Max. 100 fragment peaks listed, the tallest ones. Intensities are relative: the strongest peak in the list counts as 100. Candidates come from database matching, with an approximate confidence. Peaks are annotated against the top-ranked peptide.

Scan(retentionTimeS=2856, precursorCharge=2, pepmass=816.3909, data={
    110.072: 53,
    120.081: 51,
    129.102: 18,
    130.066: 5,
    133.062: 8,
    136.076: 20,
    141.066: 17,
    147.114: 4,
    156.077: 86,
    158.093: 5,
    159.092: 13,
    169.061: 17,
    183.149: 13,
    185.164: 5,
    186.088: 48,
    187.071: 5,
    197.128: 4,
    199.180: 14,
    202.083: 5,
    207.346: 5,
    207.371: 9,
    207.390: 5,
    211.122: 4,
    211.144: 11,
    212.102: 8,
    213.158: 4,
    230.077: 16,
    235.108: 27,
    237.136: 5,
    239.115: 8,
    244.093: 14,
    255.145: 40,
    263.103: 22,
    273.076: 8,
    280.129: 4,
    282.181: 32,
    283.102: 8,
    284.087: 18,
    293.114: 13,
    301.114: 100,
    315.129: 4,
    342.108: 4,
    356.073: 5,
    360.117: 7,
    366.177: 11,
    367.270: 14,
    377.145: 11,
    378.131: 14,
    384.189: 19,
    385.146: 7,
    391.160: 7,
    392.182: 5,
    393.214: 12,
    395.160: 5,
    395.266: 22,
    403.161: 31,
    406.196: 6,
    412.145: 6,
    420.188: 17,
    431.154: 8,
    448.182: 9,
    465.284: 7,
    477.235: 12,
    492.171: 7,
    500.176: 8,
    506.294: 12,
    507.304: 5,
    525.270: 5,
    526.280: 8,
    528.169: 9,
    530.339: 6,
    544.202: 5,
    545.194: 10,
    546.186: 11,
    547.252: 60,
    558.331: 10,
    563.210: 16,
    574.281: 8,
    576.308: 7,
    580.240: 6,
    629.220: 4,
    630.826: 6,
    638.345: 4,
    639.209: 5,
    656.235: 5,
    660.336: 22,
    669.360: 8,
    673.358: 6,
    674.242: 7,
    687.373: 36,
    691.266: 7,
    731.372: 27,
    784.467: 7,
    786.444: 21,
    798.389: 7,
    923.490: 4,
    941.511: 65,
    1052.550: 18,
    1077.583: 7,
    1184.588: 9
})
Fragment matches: 156.08 is y1 +H, 255.15 is y2 +V, 384.19 is y3 +E, 547.25 is y4 +Y, 660.34 is y5 +I, 731.37 is y6 +A, 941.51 is y8 +PI, 1184.59 is y10 +DQ, 186.09 is b2 +AN, 301.11 is b3 +D, 448.18 is b4 +F, 563.21 is b5 +D, 691.27 is b6 +Q, 237.14 is y2-H2O, 366.18 is y3-H2O, 923.49 is y8-H2O, 1052.55 is y9-NH3, 526.28 is y9-H2O²⁺, 169.06 is b2-NH3, 283.10 is b3-H2O, 284.09 is b3-NH3, 431.15 is b4-NH3, 545.19 is b5-H2O, 546.19 is b5-NH3, 674.24 is b6-NH3, 158.09 is a2, 420.19 is a4, 183.15 is int PI-CO, 202.08 is int ND-CO, 211.14 is int PI, 230.08 is int ND, 235.11 is int DF-CO, 244.09 is int DQ, 263.10 is int DF, 282.18 is int PIA, 293.11 is int YE, 377.15 is int NDF, 378.13 is int DFD, 391.16 is int FDQ, 392.18 is int YEV, 395.27 is int PIAI, 406.20 is int IYE, 477.24 is int AIYE, 492.17 is int NDFD, 558.33 is int PIAIY, 687.37 is int PIAIYE, 110.07 is H immonium, 120.08 is F immonium, 136.08 is Y immonium
Top candidate: ANDFDQPIAIYEVH, probability 99%
Modifications: none
Formula: C74H106N18O24
Mass error: +2.8 ppm
Matched intensity: 73%
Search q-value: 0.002
Measured neutral mass: 1630.767 Da

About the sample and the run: Digestion: trypsin. These are HCD spectra acquired on Q Exactive.